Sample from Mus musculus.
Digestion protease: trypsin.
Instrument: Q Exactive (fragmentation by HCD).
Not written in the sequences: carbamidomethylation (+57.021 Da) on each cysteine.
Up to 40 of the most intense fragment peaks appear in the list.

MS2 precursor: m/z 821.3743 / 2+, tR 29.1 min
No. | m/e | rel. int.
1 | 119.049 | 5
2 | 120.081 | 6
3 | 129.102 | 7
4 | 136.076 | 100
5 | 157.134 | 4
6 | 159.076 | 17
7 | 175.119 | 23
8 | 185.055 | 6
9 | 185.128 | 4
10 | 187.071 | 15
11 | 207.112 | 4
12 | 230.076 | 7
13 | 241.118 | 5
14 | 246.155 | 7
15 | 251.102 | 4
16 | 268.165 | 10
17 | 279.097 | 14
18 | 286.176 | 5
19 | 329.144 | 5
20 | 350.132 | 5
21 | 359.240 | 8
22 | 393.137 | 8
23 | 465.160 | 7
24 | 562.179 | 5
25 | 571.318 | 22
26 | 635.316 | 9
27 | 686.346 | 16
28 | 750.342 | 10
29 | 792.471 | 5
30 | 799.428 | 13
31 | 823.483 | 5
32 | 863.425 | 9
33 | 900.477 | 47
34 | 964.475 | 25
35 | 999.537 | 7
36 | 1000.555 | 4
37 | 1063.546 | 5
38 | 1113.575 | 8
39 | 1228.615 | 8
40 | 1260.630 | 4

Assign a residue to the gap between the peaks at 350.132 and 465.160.
A residue mass of 115.027, that of aspartate (D), matches the observed gap of 115.028.

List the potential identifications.
1. DAYDNVTLDM(ox)ELAR | confident, 99%

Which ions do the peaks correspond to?
immonium Y	136.076
internal LA-CO	157.134
a2	159.076
y1	175.119
internal LA	185.128
b2	187.071
internal DN	230.076
y2	246.155
internal YD-CO	251.102
internal YD	279.097
internal DNV	329.144
b3	350.132
y3	359.240
internal YDN	393.137
b4	465.160
b5-NH3	562.179
y5-CH4SO	571.318
y5	635.316
y6-CH4SO	686.346
y6	750.342
y7-CH4SO	799.428
y7	863.425
y8-CH4SO	900.477
y8	964.475
y9-CH4SO	999.537
y9	1063.546
y11-CH4SO	1228.615

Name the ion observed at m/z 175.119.
The ion y1 gives the peak at m/z 175.119; it corresponds to the last residue (R), charge 1+.

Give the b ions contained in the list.
b2, b3 and b4.

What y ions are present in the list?
y1, y2, y3, y5, y6, y7, y8 and y9.